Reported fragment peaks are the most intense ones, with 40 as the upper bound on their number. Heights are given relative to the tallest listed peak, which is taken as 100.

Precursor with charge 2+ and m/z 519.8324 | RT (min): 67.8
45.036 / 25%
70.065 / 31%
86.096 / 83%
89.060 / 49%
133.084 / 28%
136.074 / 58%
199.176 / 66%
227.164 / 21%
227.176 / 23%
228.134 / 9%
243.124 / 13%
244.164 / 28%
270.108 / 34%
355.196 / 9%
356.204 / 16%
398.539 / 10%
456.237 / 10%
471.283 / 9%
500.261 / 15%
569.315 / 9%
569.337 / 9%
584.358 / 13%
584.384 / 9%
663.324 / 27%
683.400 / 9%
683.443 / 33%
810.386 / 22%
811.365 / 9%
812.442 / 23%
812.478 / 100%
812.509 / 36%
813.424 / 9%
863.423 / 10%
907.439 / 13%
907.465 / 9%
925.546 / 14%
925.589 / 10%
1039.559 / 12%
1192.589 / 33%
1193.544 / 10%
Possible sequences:
* IIEVLNLPK: 0.99
Mods: none; Molecular formula: C49H87N11O13; Theoretical neutral mass: 1037.6485 Da; Explained intensity: 45%; Backbone bonds with an ion: 6 of 8; Protein match: Nitroreductase (Lreu_1560, A5VLS9); Residues: 144-152; Neutral mass: 1037.650 Da
Labelled peaks: 70.065 P immonium, 86.096 L/I immonium, 199.176 a2, 227.176 b2, 228.134 internal-LN, 244.164 y2, 356.204 b3, 456.237 internal-EVLN, 471.283 y4, 584.384 y5, 683.443 y6, 812.478 y7, 925.589 y8

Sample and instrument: The study characterizes membrane vesicles shed by Lactobacillus species and compares the protein content of purified vesicles with that of the producing cell pellets. Vesicles and pellets were harvested at 60 h from anaerobic MRS cultures in biological triplicate and analysed by shotgun proteomics. Digestion: trypsin. Which instrument? TripleTOF 5600.